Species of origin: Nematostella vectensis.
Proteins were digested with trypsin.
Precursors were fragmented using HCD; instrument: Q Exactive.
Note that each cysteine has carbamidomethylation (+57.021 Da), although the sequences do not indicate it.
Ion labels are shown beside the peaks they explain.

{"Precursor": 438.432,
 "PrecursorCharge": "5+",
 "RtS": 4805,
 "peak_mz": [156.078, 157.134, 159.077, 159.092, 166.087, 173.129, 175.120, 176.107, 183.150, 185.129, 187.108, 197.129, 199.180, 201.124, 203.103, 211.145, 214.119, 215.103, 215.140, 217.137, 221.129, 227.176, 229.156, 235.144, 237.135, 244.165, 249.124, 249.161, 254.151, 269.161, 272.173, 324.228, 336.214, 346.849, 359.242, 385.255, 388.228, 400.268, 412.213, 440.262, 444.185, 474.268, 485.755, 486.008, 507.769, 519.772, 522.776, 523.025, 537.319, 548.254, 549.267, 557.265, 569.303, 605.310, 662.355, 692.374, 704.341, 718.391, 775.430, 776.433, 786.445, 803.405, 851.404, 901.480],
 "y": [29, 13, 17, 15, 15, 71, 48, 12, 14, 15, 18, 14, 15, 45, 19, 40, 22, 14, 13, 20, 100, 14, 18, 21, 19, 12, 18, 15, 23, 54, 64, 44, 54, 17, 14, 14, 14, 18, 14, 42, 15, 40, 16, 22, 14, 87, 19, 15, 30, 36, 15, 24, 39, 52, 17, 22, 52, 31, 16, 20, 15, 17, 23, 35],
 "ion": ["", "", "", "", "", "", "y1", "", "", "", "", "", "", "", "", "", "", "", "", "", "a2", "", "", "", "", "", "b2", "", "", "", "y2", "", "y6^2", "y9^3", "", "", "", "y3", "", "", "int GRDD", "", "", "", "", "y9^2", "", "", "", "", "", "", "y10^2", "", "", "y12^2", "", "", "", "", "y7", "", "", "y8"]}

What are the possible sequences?
TFGRDDLFVVHDDTGLKPR, 99%